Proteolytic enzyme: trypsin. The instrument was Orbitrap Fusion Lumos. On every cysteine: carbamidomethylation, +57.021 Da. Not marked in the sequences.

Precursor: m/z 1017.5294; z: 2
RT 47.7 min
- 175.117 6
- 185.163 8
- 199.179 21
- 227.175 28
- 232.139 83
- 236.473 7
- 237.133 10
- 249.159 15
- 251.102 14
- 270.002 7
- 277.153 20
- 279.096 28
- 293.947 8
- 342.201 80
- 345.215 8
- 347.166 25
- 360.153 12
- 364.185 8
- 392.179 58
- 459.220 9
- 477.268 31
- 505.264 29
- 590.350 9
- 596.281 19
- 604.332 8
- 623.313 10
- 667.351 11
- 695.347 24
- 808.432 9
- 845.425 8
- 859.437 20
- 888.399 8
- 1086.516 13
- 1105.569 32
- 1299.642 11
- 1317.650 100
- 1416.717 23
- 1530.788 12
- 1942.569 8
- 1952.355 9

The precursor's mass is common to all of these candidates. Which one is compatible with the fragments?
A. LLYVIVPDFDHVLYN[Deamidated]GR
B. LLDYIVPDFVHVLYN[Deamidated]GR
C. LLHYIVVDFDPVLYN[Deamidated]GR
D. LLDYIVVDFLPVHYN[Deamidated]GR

Pick B, LLDYIVPDFVHVLYN[Deamidated]GR.

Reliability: 0.99
Annotated peaks: 175.12 [y1+] | 199.18 [a2+] | 227.18 [b2+] | 232.14 [y2+] | 237.13 [internal VH] | 249.16 [internal YI-CO] | 251.10 [internal DY-CO] | 277.15 [internal YI] | 279.10 [internal DY] | 342.20 [b3+] | 347.17 [y3+] | 360.15 [internal PDF] | 392.18 [internal LDY] | 459.22 [internal VPDF] | 477.27 [a4+] | 505.26 [b4+] | 596.28 [internal PDFVH] | 623.31 [y5+] | 695.35 [internal PDFVHV] | 859.44 [y7+] | 1105.57 [y9+] | 1299.64 [y11-H2O+] | 1317.65 [y11+] | 1416.72 [y12+]